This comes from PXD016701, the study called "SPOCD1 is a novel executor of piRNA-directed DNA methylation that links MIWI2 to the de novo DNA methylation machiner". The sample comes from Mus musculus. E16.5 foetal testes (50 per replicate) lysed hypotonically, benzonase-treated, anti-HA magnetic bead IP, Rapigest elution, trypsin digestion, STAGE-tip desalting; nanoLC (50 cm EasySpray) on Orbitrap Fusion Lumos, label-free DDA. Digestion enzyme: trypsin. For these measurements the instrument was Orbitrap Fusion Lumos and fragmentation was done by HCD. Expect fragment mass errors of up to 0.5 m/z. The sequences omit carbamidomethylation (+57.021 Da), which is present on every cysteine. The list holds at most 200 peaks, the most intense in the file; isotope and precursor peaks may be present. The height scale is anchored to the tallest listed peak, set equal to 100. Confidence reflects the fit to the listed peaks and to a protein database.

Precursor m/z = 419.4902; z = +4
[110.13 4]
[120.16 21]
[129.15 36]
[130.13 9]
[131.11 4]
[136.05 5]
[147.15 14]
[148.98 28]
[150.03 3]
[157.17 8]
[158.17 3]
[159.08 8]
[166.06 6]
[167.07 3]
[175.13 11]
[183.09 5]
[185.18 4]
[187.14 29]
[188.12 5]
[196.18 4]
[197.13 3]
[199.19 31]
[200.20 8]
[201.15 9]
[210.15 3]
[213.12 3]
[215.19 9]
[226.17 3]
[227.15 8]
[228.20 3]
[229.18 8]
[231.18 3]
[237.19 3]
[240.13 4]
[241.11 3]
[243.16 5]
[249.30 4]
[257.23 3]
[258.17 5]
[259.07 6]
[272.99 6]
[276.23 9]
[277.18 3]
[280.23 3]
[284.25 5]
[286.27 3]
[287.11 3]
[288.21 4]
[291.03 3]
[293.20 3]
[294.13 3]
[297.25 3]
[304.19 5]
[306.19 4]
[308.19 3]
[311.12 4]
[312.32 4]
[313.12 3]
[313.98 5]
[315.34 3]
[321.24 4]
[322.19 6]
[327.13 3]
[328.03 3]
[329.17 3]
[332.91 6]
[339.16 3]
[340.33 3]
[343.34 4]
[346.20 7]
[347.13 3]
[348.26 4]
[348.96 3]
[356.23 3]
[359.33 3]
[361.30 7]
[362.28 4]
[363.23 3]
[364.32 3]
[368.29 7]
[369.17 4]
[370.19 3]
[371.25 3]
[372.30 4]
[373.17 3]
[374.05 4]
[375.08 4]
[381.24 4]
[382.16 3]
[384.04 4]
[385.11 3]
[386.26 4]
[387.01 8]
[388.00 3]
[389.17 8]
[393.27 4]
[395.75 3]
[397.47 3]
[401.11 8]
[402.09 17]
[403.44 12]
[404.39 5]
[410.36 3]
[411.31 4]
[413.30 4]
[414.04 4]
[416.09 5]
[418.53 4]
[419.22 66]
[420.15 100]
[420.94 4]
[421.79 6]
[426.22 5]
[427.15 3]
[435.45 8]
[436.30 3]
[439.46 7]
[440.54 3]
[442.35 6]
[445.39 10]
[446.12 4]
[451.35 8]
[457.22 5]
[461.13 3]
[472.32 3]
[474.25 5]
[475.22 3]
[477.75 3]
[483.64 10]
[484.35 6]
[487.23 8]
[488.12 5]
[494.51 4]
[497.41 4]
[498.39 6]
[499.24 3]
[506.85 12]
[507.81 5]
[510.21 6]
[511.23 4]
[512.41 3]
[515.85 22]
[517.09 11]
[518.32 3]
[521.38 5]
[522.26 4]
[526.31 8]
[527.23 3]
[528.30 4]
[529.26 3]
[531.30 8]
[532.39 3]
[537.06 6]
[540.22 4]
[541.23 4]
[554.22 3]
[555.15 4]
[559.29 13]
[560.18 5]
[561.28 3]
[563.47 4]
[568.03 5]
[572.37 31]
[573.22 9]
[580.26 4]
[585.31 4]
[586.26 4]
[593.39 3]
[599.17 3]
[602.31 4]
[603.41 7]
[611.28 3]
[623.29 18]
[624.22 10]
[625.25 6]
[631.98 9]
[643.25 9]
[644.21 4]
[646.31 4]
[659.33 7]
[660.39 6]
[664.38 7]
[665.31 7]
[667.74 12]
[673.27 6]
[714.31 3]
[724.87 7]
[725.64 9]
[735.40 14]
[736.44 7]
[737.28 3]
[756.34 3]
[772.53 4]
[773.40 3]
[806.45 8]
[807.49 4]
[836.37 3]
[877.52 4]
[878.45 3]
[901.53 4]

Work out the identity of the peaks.
120.16: immonium F, 129.15: y1-18, 147.15: y1, 199.19: a2, 227.15: b2, 276.23: y2, 389.17: y3, 413.30: b4, 664.38: y5, 667.74: y12^2, 735.40: y6, 736.44: y6 isotope, 806.45: y7, 807.49: y7 isotope, 877.52: y8

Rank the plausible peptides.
{"LLDAKEQAAAFKLEK": 0.99}

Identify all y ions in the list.
y1, y2, y3, y5, y6, y7, y8 and y12.

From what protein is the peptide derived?
ATP-dependent RNA helicase DHX29 (Dhx29, Q6PGC1), residues 269 to 283.

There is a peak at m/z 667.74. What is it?
It is y12^2 at m/z 667.74: the last 12 residues (AKEQAAAFKLEK), charge 2+.

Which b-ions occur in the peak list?
b2 and b4.